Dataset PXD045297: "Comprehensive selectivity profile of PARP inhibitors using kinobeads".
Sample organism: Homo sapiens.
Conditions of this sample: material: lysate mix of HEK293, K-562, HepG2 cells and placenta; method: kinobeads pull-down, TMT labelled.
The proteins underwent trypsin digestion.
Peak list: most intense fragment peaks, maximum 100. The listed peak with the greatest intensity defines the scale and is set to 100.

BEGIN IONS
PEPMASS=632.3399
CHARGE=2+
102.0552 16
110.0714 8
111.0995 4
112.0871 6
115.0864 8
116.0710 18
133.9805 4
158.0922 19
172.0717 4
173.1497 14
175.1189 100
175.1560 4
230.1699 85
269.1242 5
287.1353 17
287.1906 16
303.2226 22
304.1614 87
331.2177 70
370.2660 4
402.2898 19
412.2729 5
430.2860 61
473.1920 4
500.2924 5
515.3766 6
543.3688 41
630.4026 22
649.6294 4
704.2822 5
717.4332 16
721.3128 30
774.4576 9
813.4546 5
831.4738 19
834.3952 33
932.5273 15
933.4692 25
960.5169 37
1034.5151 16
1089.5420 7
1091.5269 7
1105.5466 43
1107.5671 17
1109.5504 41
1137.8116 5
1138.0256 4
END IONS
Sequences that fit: {"[+229.1629]-TVISSGGEER": 0.99}
PTMs: a TMT 6/10/11-plex tag on the N-terminus | Elemental formula: C49[13C]4H91N14[15N]O20 | Theoretical neutral mass: 1262.6669 Da | Error: -1.3 ppm | Intensity explained: 75% | Bonds covered: 9 of 9 | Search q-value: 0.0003 | Protein: Histone-lysine N-methyltransferase 2A (KMT2A, Q03164) | Residues: 2687-2696
Assignments: 175.12: y1 | 304.16: y2 | 721.31: y7 | 834.40: y8 | 933.47: y9 | 331.22: b1 | 430.29: b2 | 543.37: b3 | 630.40: b4 | 717.43: b5 | 774.46: b6 | 831.47: b7 | 960.52: b8 | 158.09: y1-NH3 | 287.14: y2-NH3 | 704.28: y7-NH3 | 412.27: b2-H2O | 303.22: a1 | 402.29: a2 | 515.38: a3 | 932.53: a8 | 102.06: imm(E) | 112.09: imm(R-NH3) | 230.17: whole tag